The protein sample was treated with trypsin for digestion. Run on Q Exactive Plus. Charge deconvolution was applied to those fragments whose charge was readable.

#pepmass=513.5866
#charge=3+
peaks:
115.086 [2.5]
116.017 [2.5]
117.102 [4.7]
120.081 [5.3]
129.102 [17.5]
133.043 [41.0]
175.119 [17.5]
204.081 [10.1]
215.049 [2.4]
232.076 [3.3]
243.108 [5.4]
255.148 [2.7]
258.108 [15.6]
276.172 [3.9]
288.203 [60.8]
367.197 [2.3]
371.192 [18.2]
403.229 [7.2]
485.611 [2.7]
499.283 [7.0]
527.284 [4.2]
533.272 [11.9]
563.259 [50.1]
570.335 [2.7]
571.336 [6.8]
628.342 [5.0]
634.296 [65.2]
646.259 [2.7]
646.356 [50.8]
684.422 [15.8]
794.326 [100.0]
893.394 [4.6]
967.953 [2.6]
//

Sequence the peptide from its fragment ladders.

The precursor has m/z 513.5866 and charge 3+, which gives a neutral mass of 1537.738 Da.

y series | from C-terminus | start H2O + H+ (19.018):
y1 175.119: +156.101 = R
y2 288.203: +113.084 = L/I
y3 403.229: +115.026 = D
y4 563.259: +160.030 = C(+57.02)
y5 634.296: +71.037 = A
y6 794.326: +160.030 = C(+57.02)
y7 893.394: +99.068 = V
Gap between the last y ion and the whole peptide (MH+): 645.35 = a gap that this step does not resolve

b ions, from the N-terminus, starting at a proton (1.007):
b2 276.172: +275.165 = maybe F + K; order not shown
b(n) 533.272: +257.100 = maybe A + W, or C(+57.02) + P, or E + Q; order not shown
b(n) 646.356: +113.084 = L/I

Combined: [275.165 Da][257.100 Da]LVC[+57.0215]AC[+57.0215]DLR. These steps give only the mass of each gap. Any L could be I.

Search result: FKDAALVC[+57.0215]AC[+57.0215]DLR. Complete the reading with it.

275.165 = FK (calculated 275.163)
257.100 = DAA (calculated 257.101)
Total: 1537.738 Da calculated, 1537.738 Da from the precursor.

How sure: 0.99
Interpreted peaks: 120.081 -> imm. F, 133.043 -> imm. C(cam), 175.119 -> y1+, 204.081 -> int C[+57.0215]A-CO, 232.076 -> int C[+57.0215]A, 258.108 -> int DAA, 276.172 -> b2+, 288.203 -> y2+, 371.192 -> int DAAL, 403.229 -> y3+, 533.272 -> b5+, 563.259 -> y4+, 628.342 -> b6-H2O+, 634.296 -> y5+, 646.356 -> b6+, 794.326 -> y6+, 893.394 -> y7+